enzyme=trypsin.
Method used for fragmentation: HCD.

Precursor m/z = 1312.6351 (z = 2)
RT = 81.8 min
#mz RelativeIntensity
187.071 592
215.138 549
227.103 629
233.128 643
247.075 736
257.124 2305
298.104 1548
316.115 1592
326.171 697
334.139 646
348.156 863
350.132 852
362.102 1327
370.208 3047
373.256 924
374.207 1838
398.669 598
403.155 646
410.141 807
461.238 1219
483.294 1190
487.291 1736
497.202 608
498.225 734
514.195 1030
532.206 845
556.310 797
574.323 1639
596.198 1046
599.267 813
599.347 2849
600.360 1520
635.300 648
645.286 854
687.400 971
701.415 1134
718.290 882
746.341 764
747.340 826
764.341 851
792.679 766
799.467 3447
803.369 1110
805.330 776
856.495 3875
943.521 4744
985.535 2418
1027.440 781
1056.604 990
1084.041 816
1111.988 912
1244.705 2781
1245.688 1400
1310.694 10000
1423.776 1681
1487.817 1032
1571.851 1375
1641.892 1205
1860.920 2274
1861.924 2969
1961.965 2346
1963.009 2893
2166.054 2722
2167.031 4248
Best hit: EGEFSLTGSDDEITSISPYLIITH
How sure: probable, 90%
Intensity explained: 40%
Neutral mass: 2623.256 Da
Cleavage: one end was not made by the enzyme
Order taken from the database: E1-G2, F4-L6, G8-I13, T14-S15, P18-L20, T23-H24
Ion assignments: b2+ = 187.071; y2+ = 257.124; b3-H2O+ = 298.104; b3+ = 316.115; int. GEF = 334.139; int. SPY = 348.156; y3+ = 370.208; int. PYL = 374.207; int. ISPY = 461.238; y4+ = 483.294; int. PYLI = 487.291; b5-H2O+ = 532.206; b6-H2O+ = 645.286; b7-H2O+ = 746.341; b7+ = 764.341; b8-H2O+ = 803.369; y7+ = 856.495; y8+ = 943.521; y9+ = 1056.604; y11+ = 1244.705; y17+ = 1860.920; y17+ M+1 = 1861.924; y18+ = 1961.965